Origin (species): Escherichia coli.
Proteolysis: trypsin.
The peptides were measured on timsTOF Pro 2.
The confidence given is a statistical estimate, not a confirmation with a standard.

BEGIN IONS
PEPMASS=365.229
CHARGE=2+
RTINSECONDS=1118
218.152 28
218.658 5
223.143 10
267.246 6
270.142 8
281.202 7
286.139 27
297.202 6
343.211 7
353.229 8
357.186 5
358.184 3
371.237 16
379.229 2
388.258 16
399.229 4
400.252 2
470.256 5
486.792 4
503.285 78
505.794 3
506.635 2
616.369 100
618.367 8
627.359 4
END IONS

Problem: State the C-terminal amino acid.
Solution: Residue: lysine (K).

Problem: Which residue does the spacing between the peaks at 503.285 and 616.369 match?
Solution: The gap is 113.084, which matches leucine or isoleucine (L/I), residue mass 113.084.

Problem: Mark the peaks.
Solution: 218.152 -> y2 +AK | 388.258 -> y4 +GL | 503.285 -> y5 +D | 616.369 -> y6 +L | 399.229 -> b4 | 371.237 -> y4-NH3

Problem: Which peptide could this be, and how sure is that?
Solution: {"LLDGLAK": 0.99}

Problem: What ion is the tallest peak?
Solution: At m/z 616.369: y6, corresponding to the last 6 residues (LDGLAK), charge 1+.

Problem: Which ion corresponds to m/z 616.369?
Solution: Identity of m/z 616.369: y6 - the last 6 residues (LDGLAK), charge 1+.

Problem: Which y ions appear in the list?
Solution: y2, y4, y5 and y6.

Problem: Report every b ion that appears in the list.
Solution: b4.